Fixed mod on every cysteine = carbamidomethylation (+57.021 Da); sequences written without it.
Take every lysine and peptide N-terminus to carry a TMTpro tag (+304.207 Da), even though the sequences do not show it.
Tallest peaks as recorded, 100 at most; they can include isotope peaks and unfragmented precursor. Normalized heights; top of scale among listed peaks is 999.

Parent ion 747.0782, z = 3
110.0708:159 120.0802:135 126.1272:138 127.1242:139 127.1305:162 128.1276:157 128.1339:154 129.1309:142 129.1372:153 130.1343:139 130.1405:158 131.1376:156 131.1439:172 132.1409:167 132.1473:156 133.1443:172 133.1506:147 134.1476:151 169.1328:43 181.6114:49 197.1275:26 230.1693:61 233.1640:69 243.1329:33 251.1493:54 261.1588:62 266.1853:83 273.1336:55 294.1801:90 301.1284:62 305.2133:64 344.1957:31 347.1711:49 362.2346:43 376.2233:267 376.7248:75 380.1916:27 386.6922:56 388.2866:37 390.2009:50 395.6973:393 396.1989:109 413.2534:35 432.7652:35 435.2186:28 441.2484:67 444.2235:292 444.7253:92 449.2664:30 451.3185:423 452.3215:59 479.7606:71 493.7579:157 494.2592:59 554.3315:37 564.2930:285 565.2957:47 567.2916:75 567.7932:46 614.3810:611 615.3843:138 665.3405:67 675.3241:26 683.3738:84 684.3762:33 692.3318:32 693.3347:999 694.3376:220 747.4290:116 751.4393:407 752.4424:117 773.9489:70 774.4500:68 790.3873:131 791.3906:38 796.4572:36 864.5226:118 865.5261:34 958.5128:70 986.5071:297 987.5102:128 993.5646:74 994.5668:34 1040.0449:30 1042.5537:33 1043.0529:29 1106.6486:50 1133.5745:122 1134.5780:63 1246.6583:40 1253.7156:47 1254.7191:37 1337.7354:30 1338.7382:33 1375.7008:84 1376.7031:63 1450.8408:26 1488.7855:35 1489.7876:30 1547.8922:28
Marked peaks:
451.3185	y1 +K
614.3810	y2 +Y
751.4393	y3 +H
376.2233	y3^2+
864.5226	y4 +I
432.7652	y4^2+
993.5646	y5 +E
1106.6486	y6 +L
1253.7156	y7 +F
773.9489	y10^2+ +PPV
362.2346	b1 +G
449.2664	b2 +S
564.2930	b3 +D
693.3347	b4 +E
790.3873	b5 +P
986.5071	b7 +PV
1133.5745	b8 +F
1246.6583	b9 +L
1375.7008	b10 +E
1488.7855	b11 +I
675.3241	b4-18
665.3405	a4
958.5128	a7
169.1328	internal PV-28
197.1275	internal PV
233.1640	internal FL-28
243.1329	internal LE
251.1493	internal IH
261.1588	internal FL
273.1336	internal HY-28
294.1801	internal PPV
301.1284	internal HY
344.1957	internal PVF
380.1916	internal EIH
390.2009	internal FLE
441.2484	internal PPVF
554.3315	internal PPVFL
683.3738	internal PPVFLE
110.0708	immonium H
120.0802	immonium F
305.2133	whole tag
126.1272	tag reporter
127.1242	tag reporter
127.1305	tag reporter
128.1276	tag reporter
128.1339	tag reporter
129.1309	tag reporter
129.1372	tag reporter
130.1343	tag reporter
130.1405	tag reporter
131.1376	tag reporter
131.1439	tag reporter
132.1409	tag reporter
132.1473	tag reporter
133.1443	tag reporter
133.1506	tag reporter
134.1476	tag reporter
376.7248	y3^2+ iso1
452.3215	y1 iso1
565.2957	b3 iso1
615.3843	y2 iso1
684.3762	internal PPVFLE iso1
694.3376	b4 iso1
752.4424	y3 iso1
774.4500	y10^2+ iso1
791.3906	b5 iso1
865.5261	y4 iso1
987.5102	b7 iso1
994.5668	y5 iso1
1134.5780	b8 iso1
1254.7191	y7 iso1
1376.7031	b10 iso1
1489.7876	b11 iso1
Candidate peptides:
#1 GSDEPPVFLEIHYK: 99%
Modifications: only the fixed ones
Chemical formula: C92[13C]14H161N19[15N]4O29
Monoisotopic mass: 2238.2182 Da
Precursor error: -2.4 ppm
Explained intensity: 81%
Bonds covered: 12 of 13
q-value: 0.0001
Source protein: Cytosol aminopeptidase (LAP3, P28838)
Protein's organism: Homo sapiens
Order not shown by the fragments: P6-V7

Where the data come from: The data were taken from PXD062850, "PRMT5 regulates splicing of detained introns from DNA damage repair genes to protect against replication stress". Organism(s): Homo sapiens. Sample conditions: material: Merkel cell carcinoma cells. Proteins were cut into peptides with trypsin. The instrument in this experiment was Orbitrap Eclipse; ions were fragmented by HCD.